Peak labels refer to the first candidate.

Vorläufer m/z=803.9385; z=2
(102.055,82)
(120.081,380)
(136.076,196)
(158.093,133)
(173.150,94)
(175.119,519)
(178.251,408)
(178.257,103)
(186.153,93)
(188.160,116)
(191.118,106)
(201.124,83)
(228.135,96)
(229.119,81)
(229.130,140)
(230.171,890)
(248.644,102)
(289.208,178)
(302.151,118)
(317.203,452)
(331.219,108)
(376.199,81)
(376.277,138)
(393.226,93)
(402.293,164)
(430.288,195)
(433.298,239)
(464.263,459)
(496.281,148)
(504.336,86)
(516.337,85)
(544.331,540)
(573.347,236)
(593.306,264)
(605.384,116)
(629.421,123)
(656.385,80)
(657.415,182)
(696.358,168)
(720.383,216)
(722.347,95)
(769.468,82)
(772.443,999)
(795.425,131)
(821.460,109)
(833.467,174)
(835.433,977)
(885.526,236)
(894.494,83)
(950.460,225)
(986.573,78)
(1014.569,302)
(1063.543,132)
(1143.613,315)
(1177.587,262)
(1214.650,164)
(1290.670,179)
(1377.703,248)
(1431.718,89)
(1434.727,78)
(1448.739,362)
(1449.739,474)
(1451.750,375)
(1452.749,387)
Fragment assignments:
175.12	y1
393.23	y3
464.26	y4
593.31	y5
722.35	y6
835.43	y7
950.46	y8
1063.54	y9
1177.59	y10
1290.67	y11
317.20	b1
430.29	b2
544.33	b3
657.42	b4
772.44	b5
885.53	b6
1014.57	b7
1143.61	b8
1214.65	b9
158.09	y1-NH3
229.13	y2-NH3
376.20	y3-NH3
289.21	a1
402.29	a2
516.34	a3
629.42	a4
986.57	a7
795.43	precursor-NH3++
201.12	int ID-CO
228.14	int LN
229.12	int ID
102.06	imm(E)
120.08	imm(F)
230.17	tag ion
Candidates:
1. [TMT6plex]-SLNIDLEEAFAR	99%
Monoisotopic mass: 1605.8565 Da | Intensity explained: 64% | Cleavages seen: 10 of 11 | Protein's organism: Desulfitobacterium hafniense | Precursor neutral mass: 1605.862 Da | Termini: one end was not made by the enzyme | Residues whose order the peaks leave open: F10-A11

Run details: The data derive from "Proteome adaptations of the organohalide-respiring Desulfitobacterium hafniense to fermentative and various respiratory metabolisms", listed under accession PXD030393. The sample analysed here came from Desulfitobacterium hafniense DCB-2. Digest: trypsin. MS2 spectra: HCD, acquired on Orbitrap Fusion Lumos.